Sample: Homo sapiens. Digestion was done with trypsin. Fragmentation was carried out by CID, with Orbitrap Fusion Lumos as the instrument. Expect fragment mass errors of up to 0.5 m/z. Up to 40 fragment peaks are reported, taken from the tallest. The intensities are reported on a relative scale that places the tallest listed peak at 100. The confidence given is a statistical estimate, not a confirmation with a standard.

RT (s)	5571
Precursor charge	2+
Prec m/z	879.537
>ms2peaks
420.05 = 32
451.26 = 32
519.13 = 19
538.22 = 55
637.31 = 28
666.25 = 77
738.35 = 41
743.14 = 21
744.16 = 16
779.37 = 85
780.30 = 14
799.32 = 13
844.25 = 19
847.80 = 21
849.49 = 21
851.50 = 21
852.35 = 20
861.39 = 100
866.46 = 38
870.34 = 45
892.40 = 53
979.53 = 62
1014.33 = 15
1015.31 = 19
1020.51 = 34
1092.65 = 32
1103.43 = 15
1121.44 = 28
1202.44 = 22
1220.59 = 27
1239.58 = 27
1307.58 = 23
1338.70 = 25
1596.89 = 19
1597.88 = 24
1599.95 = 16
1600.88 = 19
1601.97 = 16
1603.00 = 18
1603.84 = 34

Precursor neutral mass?
1757.059 Da; that is (m/z − 1.00728) times 2.

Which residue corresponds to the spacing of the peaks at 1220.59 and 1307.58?
Between the peaks lies a gap of 86.99, matching serine (S), for which the residue mass is 87.03.

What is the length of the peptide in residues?
Length: 10 residues.

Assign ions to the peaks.
y1 451.26, y2 538.22, y3 637.31, y4 738.35, y5 866.46, y6 979.53, y7 1092.65, y8 1239.58, y9 1338.70, b1 420.05, b2 519.13, b3 666.25, b4 779.37, b5 892.40, b6 1020.51, b7 1121.44, b8 1220.59, b9 1307.58, b7-H2O 1103.43, parent-H2O++ 870.34, b4 M+1 780.30

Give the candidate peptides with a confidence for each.
[TMTpro]-DVFIIQTVSK[TMTpro] - 99%

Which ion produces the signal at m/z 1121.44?
The ion observed at m/z 1121.44 is b7. It represents the first 7 residues (DVFIIQT), charge 1+.

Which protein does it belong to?
Phosphoribosyl pyrophosphate synthase-associated protein 2 (PRPSAP2, O60256), residues 71 to 80.